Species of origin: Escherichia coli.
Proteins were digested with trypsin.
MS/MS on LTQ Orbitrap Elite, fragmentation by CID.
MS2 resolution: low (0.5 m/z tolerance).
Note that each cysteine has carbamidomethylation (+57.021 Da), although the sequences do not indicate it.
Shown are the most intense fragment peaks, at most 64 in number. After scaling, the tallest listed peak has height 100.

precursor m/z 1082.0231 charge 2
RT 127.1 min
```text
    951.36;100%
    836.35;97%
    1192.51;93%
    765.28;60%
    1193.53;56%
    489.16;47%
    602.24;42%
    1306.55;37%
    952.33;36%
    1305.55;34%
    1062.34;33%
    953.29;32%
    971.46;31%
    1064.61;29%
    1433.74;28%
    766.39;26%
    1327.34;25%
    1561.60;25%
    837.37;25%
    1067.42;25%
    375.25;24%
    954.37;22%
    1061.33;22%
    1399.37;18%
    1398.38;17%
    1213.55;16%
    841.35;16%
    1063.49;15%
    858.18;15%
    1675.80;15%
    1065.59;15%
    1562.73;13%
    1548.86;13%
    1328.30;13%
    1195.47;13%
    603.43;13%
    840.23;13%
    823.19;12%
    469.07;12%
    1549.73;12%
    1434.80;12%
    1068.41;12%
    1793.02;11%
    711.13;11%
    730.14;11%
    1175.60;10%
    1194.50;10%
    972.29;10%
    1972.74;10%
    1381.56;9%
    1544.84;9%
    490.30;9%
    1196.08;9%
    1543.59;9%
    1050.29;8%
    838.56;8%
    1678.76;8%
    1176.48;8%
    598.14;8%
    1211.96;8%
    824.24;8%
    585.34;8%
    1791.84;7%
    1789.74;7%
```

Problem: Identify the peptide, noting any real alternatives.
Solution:
1) GGEQNEDQLLQDAYLNSLR (99%)

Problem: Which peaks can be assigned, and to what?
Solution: 951.36 -> y8, 836.35 -> y7, 1192.51 -> y10, 765.28 -> y6, 1193.53 -> y10 M+1, 489.16 -> y4, 602.24 -> y5, 952.33 -> y8 M+1, 1305.55 -> y11, 971.46 -> b9, 1433.74 -> y12, 766.39 -> y6 M+1, 1327.34 -> b12, 1561.60 -> b14, 837.37 -> y7 M+1, 1067.42 -> b10-NH3, 375.25 -> y3, 1061.33 -> y9-H2O, 1399.37 -> b13 M+1, 1398.38 -> b13, 858.18 -> b8, 1562.73 -> b14 M+1, 1548.86 -> y13, 1328.30 -> b12 M+1, 1195.47 -> b11-NH3, 603.43 -> y5 M+1, 840.23 -> b8-H2O, 469.07 -> b5-NH3, 1549.73 -> y13 M+1, 1434.80 -> y12 M+1, 1068.41 -> b10-NH3 M+1, 730.14 -> b7, 972.29 -> b9 M+1, 1381.56 -> b13-NH3, 490.30 -> y4 M+1, 1543.59 -> b14-H2O, 598.14 -> b6-NH3, 585.34 -> y5-NH3, 1791.84 -> y15

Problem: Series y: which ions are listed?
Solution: y3, y4, y5, y6, y7, y8, y10, y11, y12, y13 and y15.

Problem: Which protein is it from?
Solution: O-acetyl-ADP-ribose deacetylase (ymdB, P0A8D8), residues 88 to 106.

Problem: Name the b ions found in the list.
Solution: b7, b8, b9, b12, b13 and b14.

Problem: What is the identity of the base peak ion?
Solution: m/z: 951.36 | Ion: y8 | Description: the last 8 residues (DAYLNSLR), charge 1+